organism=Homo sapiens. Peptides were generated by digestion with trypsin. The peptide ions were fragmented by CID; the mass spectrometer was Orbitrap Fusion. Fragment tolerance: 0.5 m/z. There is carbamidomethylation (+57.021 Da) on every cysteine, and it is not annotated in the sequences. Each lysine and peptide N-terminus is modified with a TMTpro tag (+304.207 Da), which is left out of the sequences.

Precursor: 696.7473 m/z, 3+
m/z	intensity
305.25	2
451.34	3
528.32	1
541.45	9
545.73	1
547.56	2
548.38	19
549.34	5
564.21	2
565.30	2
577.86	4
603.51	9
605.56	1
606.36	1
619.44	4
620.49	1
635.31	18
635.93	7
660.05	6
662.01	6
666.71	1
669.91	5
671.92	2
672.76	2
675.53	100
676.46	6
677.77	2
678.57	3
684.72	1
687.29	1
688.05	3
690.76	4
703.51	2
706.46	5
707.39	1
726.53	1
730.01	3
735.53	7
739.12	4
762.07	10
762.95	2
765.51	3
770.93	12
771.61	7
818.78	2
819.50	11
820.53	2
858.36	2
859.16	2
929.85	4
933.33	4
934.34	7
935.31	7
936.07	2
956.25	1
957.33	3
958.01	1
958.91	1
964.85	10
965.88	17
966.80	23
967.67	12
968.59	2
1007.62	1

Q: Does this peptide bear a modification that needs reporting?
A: Yes. Mods: oxidation on M1.

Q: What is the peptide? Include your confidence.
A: M[Oxidation]KGNVDISAPK [very high]

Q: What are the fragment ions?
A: 451.34 y1 +K; 548.38 y2 +P; 619.44 y3 +A; 706.46 y4 +S; 577.86 b5++; 635.31 b6++ +D; 735.53 b8++ +IS; 770.93 b9++ +A; 762.07 b9-H2O++; 819.50 y5 or b10++; 549.34 y2 M+1; 620.49 y3 M+1; 707.39 y4 M+1